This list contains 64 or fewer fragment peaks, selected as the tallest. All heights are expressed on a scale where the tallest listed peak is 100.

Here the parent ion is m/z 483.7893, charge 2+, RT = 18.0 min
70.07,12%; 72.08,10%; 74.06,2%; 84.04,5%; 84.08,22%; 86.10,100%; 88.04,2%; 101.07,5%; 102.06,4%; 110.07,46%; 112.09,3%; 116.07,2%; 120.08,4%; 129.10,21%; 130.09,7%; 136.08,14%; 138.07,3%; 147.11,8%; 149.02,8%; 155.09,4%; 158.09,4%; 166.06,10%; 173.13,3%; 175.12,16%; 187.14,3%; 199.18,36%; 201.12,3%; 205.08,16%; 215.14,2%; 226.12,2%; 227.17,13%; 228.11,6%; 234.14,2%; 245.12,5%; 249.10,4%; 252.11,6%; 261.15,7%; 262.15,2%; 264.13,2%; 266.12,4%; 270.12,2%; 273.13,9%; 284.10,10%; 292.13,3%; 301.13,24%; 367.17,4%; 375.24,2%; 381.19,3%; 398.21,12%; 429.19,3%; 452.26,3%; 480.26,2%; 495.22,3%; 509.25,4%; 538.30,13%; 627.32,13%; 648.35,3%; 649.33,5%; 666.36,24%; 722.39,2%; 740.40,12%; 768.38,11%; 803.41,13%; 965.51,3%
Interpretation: LLLTQHNK, 99%
Calculated monoisotopic mass: 965.5658 Da
Mass error: -1.8 ppm
Stretches of unproven order: T4-Q5
Assigned peaks:
74.06,immonium T
84.04,immonium Q-NH3
84.08,immonium K-NH3
86.10,immonium L/I
101.07,immonium Q
110.07,immonium H
129.10,y1-H2O
130.09,y1-NH3
147.11,y1
187.14,internal LT-CO
199.18,a2
215.14,internal LT
227.17,b2
252.11,internal HN
261.15,y2
266.12,internal QH
367.17,internal TQH
381.19,y3-NH3
398.21,y3
480.26,internal LTQH
509.25,y4-NH3
627.32,y5
722.39,y6-H2O
740.40,y6

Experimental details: In terms of species, the sample is from Schistosoma mansoni. The protease here was trypsin.